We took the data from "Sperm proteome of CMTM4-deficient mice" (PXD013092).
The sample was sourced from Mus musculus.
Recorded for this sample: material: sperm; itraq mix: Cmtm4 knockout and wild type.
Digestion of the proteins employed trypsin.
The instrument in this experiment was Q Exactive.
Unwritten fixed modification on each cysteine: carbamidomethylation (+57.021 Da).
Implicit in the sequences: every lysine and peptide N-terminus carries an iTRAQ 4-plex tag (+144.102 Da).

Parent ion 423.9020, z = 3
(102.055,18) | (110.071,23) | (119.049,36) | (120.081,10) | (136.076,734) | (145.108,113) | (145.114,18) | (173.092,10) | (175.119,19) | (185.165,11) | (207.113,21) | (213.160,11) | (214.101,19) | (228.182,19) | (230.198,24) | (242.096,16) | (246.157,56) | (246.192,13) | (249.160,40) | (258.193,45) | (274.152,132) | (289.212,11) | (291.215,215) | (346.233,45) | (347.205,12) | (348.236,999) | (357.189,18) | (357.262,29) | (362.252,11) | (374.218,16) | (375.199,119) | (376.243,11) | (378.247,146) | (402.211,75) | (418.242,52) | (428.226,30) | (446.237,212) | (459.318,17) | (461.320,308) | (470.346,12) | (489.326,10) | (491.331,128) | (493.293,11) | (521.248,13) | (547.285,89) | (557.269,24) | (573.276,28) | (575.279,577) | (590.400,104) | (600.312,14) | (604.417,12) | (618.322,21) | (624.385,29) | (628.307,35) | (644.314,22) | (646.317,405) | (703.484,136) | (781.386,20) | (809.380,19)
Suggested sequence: ETAEAYLGK 99%
Elemental formula: C51[13C]6H92N12[15N]2O18
Calculated monoisotopic mass: 1268.6856 Da
Precursor error: -1.1 ppm
Intensity explained: 78%
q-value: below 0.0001
Taxon: Mus musculus
What each peak is: 102.06 (imm. E) | 136.08 (imm. Y) | 145.11 (whole tag) | 173.09 (internal TA) | 246.16 (a1) | 274.15 (b1) | 291.22 (y1) | 347.21 (a2) | 348.24 (y2) | 357.19 (b2-H2O) | 375.20 (b2) | 418.24 (a3) | 428.23 (b3-H2O) | 446.24 (b3) | 461.32 (y3) | 547.29 (a4) | 557.27 (b4-H2O) | 575.28 (b4) | 618.32 (a5) | 624.39 (y4) | 628.31 (b5-H2O) | 646.32 (b5) | 781.39 (a6) | 809.38 (b6)